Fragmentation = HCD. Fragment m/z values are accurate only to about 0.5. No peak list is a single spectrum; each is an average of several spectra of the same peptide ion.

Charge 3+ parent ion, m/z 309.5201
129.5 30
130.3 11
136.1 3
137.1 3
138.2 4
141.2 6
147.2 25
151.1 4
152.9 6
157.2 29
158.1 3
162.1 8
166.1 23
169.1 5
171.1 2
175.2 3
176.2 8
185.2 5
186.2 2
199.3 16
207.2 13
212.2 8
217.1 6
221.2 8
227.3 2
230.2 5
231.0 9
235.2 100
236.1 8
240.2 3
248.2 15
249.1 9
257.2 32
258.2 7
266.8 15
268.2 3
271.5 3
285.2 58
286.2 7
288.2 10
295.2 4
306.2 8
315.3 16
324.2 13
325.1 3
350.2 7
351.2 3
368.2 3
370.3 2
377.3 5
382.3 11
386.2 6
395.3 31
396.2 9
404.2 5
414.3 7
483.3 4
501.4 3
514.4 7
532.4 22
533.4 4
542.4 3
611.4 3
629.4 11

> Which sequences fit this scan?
{"LLAPHFTK": "99%"}

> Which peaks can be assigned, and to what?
[(147.2, "y1"), (199.3, "a2"), (227.3, "b2"), (230.2, "y2-H2O"), (248.2, "y2"), (266.8, "y4 2+ or b5 2+"), (315.3, "y5 2+"), (395.3, "y3"), (396.2, "y3 isotope"), (532.4, "y4 or b5"), (629.4, "y5")]